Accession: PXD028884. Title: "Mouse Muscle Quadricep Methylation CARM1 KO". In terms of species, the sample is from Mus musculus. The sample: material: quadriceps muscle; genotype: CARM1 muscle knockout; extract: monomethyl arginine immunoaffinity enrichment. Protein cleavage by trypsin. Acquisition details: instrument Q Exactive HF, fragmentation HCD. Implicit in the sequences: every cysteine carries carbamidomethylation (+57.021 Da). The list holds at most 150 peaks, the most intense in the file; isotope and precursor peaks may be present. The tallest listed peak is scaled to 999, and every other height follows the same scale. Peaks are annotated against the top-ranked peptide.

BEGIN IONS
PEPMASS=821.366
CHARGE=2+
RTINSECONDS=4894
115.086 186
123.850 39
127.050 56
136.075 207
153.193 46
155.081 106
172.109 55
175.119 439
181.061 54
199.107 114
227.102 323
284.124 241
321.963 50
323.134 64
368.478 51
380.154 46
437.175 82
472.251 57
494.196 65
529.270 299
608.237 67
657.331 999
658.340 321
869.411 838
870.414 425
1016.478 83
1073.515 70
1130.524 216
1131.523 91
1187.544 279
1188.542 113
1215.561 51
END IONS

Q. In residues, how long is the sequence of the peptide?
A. Its length is 19 residues.

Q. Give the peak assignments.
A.
175.119,y1
472.251,y4
529.270,y5
657.331,y7
869.411,y9
1016.478,y10
1130.524,y12
1187.544,y13
437.175,b6-H2O
494.196,b7-H2O
608.237,b9-H2O
155.081,int(GP)
199.107,int(PE-CO)
227.102,int(PE)
284.124,int(GPE)
658.340,y7 13C
870.414,y9 13C
1131.523,y12 13C
1188.542,y13 13C

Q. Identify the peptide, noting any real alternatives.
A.
1. GGGGPEGGGFPN(deam)GAGPAER: 99%